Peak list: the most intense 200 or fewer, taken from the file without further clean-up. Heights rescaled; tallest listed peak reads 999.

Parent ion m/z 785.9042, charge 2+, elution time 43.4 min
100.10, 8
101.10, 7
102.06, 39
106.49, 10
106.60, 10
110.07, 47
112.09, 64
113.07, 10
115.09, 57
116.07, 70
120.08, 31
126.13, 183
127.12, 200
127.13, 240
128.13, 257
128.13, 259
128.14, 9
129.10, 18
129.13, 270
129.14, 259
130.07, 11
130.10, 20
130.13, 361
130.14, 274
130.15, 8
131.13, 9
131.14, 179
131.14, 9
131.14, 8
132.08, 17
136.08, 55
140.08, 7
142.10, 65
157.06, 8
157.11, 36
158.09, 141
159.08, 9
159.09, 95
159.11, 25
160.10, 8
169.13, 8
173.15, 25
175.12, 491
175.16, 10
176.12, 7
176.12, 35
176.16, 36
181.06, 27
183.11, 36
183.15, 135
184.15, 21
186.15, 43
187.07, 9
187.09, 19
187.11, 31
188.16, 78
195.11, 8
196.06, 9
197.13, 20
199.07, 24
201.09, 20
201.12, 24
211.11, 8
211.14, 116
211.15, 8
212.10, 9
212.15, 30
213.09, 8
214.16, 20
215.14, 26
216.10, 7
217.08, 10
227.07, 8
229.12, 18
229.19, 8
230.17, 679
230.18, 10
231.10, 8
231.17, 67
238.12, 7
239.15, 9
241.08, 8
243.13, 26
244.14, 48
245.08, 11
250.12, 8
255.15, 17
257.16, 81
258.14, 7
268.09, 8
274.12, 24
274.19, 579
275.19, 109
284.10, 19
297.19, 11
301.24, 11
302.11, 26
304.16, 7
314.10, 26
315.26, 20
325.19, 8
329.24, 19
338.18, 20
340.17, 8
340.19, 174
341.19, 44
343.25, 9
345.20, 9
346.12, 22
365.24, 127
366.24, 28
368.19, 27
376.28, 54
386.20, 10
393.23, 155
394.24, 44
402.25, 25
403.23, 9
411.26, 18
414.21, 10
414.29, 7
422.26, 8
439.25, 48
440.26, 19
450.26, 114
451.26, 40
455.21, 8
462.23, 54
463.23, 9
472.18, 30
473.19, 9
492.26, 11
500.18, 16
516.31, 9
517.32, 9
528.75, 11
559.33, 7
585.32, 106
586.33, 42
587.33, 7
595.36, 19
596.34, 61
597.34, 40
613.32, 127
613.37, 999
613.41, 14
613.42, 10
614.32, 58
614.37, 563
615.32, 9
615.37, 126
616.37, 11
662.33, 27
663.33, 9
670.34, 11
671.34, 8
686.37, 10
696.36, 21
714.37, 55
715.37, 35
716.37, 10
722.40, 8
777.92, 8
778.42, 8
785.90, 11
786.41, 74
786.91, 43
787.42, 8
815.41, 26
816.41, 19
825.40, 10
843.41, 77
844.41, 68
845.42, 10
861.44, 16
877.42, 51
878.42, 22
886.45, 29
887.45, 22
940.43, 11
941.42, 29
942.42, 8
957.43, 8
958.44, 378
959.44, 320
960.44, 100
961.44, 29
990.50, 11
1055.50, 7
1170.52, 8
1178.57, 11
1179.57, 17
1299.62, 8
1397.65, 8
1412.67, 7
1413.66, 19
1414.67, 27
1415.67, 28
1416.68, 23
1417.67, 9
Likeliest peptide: (tmt)-YGYTEDPLEVR - near certain
Elemental formula: C68[13C]4H108N15[15N]O23; Precursor error: +3.9 ppm; Share of listed intensity explained: 75%; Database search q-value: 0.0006; Neutral mass: 1569.794 Da; Order taken from the database: none
Matched peaks: Imm-E (102.06), Imm-R-NH3 (112.09), tag reporter (126.13), tag reporter (127.12), tag reporter (127.13), tag reporter (128.13), tag reporter (128.13), tag reporter (128.14), tag reporter (129.13), tag reporter (129.14), tag reporter (130.13), tag reporter (130.14), tag reporter (130.15), tag reporter (131.13), tag reporter (131.14), tag reporter (131.14), tag reporter (131.14), Imm-Y (136.08), y(1)-H2O (157.11), y(1)-NH3 (158.09), y(1) (175.12), y(1) isotope (176.12), internal-PL-CO (183.15), internal-PL-CO isotope (184.15), internal-EV-CO (201.12), internal-EV-H2O (211.11), internal-PL (211.14), internal-PL isotope (212.15), internal-DP (213.09), internal-LE-CO (215.14), internal-ED-CO (217.08), internal-ED-H2O (227.07), internal-EV (229.12), cleaved tag (230.17), internal-TE (231.10), cleaved tag isotope (231.17), internal-LE (243.13), internal-ED (245.08), y(2)-NH3 (257.16), y(2) (274.19), y(2) isotope (275.19), internal-PLE (340.19), internal-PLE isotope (341.19), internal-TED (346.12), a(1) (365.24), a(1) isotope (366.24), y(3)-NH3 (386.20), b(1) (393.23), b(1) isotope (394.24), y(3) (403.23), a(2) (422.26), internal-PLEV (439.25), internal-PLEV isotope (440.26), b(2) (450.26), b(2) isotope (451.26), internal-EDPL (455.21), y(4) (516.31), a(3) (585.32), a(3) isotope (586.33), a(3) 2nd isotope (587.33), y(5)-H2O (595.36), y(5)-NH3 (596.34), y(5)-NH3 isotope (597.34), b(3) (613.32), y(5) (613.37), a(4) (686.37), b(4)-H2O (696.36), b(4) (714.37), b(4) isotope (715.37), b(4) 2nd isotope (716.37), precursor++ (785.90), a(5) (815.41), a(5) isotope (816.41), b(5)-H2O (825.40), b(5) (843.41), b(5) isotope (844.41), b(5) 2nd isotope (845.42), b(6)-H2O (940.43), b(6) (958.44), b(6) isotope (959.44), b(6) 2nd isotope (960.44), b(6) 3rd isotope (961.44), b(7) (1055.50), y(10) (1178.57)

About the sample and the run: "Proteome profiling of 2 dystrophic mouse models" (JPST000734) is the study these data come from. Material from Mus musculus was analysed. The sample: strain: C57BL/6 background; material: tibialis anterior muscle; health: mixed: healthy and Duchenne muscular dystrophy models; time: 80 weeks of age; multiplexed genotypes: wild type, mdx, mdx52 (3 mice each); fraction: IEF fraction 23. Digestion was done with trypsin. Fragmentation by HCD; spectra measured on Q Exactive.